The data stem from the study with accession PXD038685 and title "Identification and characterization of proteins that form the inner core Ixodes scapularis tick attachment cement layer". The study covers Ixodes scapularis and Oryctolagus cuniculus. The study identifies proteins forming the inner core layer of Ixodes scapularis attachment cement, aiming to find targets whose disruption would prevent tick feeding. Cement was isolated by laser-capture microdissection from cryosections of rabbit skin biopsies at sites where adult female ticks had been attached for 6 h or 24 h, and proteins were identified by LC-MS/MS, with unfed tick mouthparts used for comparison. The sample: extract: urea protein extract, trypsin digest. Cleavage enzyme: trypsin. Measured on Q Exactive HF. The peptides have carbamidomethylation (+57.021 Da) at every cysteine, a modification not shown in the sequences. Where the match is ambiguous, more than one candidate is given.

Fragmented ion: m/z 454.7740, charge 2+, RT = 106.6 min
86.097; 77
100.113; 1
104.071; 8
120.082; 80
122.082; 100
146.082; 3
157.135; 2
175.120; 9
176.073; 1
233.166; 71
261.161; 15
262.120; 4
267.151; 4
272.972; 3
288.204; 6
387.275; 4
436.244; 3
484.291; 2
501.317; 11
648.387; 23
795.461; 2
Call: LFFNVLR (85%) or IFFNVLR (15%)
The sequence fits with Ile and with Leu.
Molecular formula: C45H69N11O9
Calculated mass: 907.5280 Da
Precursor error: +6.0 ppm
Bonds covered: 6 of 6
Residues the ladder does not order: none
What each peak is, assuming the first: 86.097 = Imm-L/I; 120.082 = Imm-F; 175.120 = y1; 233.166 = a2; 261.161 = b2; 262.120 = int(FN); 288.204 = y2; 387.275 = y3; 484.291 = y4-17; 501.317 = y4; 648.387 = y5; 795.461 = y6